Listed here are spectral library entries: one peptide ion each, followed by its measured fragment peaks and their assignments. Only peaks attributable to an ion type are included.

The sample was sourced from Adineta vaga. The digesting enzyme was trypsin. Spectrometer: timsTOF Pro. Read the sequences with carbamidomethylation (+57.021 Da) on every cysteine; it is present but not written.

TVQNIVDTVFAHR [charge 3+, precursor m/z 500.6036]
265.646	66	y4²⁺
356.192	151	internal-QNI
383.214	88	y3
455.239	66	internal-VFAH
463.221	70	internal-DTVF
472.754	61	y8²⁺
513.259	183	y4-NH3
529.293	101	y9²⁺
530.284	760	y4
577.310	53	y10-H2O²⁺
577.813	67	y10-H2O²⁺ M+1
629.353	338	y5
641.343	247	y11-H2O²⁺
641.835	106	y11-NH3²⁺
730.400	536	y6
753.374	102	b7-NH3
827.411	51	y7-H2O
828.406	90	y7-NH3
828.421	54	y7-H2O M+1
845.429	999	y7
926.494	57	y8-H2O
944.494	322	y8
1057.571	90	y9
Match confidence: confident, 99%

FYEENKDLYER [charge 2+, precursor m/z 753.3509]
283.144	580	a2
304.162	80	y2
311.140	209	b2
422.158	142	internal-YEE
440.183	290	b3
467.227	271	y3
469.241	88	y7²⁺
524.758	138	y8-H2O²⁺
533.764	136	y8²⁺
569.228	75	b4
580.308	560	y4
589.284	73	y9-H2O²⁺
589.779	190	y9-NH3²⁺
598.285	378	y9²⁺
671.299	97	y10-NH3²⁺
678.307	107	y5-NH3
679.819	760	y10²⁺
683.273	115	b5
695.336	999	y5
744.338	289	precursor-H2O²⁺
744.838	354	precursor-NH3²⁺
823.432	490	y6
926.390	99	b7
937.480	608	y7
1039.463	113	b8
1066.515	739	y8
1195.559	710	y9
Match confidence: confident, 99%

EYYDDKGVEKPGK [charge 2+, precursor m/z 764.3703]
279.099	51	internal-YD
293.110	66	b2
301.189	343	y3
394.127	70	internal-YDD
429.287	110	y4
558.325	95	y5
609.313	61	y11-H2O²⁺
618.319	173	y11²⁺
691.308	48	b12²⁺
699.852	99	y12²⁺
700.357	111	y12²⁺ M+1
714.421	195	y7
755.367	999	precursor-H2O²⁺
755.850	59	precursor-NH3²⁺
842.503	53	y8
952.399	51	b8-H2O
957.536	100	y9
970.422	48	b8
1072.568	123	y10
1099.458	55	b9
1227.548	82	b10
Match confidence: confident, 99%